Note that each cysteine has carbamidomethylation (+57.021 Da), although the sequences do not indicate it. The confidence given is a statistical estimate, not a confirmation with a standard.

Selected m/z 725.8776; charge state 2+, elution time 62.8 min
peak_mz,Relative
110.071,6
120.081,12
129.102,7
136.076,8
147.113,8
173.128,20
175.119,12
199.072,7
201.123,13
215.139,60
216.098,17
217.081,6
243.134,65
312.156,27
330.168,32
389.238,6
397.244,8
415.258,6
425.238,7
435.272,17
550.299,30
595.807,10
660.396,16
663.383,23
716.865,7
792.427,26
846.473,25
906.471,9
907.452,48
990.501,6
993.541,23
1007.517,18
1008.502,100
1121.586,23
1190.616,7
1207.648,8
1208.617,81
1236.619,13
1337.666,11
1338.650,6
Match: LESLTDEIN(+0.98)FLR (0.99)
Calculated mass: 1449.7351 Da | Precursor error: +3.8 ppm | Order not shown by the fragments: F10-L11
Matched peaks: 120.081 -> imm F | 173.128 -> SL-CO internal | 175.119 -> y1 | 199.072 -> ES-H2O internal | 201.123 -> SL internal | 215.139 -> a2 | 217.081 -> ES internal | 243.134 -> b2 | 312.156 -> b3-H2O | 330.168 -> b3 | 425.238 -> b4-H2O | 435.272 -> y3 | 550.299 -> y4 | 595.807 -> y10-H2O++ | 663.383 -> y5 | 716.865 -> precursor-H2O++ | 792.427 -> y6 | 907.452 -> y7 | 1008.502 -> y8 | 1121.586 -> y9 | 1190.616 -> y10-H2O | 1208.617 -> y10 | 1337.666 -> y11

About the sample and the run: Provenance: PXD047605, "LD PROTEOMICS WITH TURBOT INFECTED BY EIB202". The sample derives from Scophthalmus maximus. Sample details: material: liver lipid droplets; time: 48 hours post-injection; treatment: PBS injection (control). Peptides were produced with trypsin as the protease. Note that the data were acquired on Q Exactive HF with HCD fragmentation.